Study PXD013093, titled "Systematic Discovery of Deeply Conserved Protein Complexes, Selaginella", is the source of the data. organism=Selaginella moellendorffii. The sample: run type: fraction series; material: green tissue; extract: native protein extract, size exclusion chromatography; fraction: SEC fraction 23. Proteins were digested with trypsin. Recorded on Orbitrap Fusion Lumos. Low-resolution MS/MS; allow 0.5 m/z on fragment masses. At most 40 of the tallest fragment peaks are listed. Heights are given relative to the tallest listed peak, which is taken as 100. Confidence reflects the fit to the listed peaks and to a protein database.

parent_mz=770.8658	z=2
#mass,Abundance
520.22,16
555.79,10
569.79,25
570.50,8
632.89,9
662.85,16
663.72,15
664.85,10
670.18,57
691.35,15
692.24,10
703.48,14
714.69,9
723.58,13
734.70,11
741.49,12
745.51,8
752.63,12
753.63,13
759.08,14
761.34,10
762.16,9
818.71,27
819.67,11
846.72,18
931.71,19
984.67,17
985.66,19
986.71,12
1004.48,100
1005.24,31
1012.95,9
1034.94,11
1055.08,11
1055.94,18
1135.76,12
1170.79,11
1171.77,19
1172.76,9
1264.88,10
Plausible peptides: {"IYEGFLDGNELDR": 0.90}
Calculated mass: 1539.7205 Da; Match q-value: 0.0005; Precursor neutral mass: 1539.717 Da; Order taken from the database: G4-F5, G8-R13
Marked peaks:
703.48: y6+
931.71: y8+
1135.76: y10+
1264.88: y11+
714.69: y12++
723.58: b6+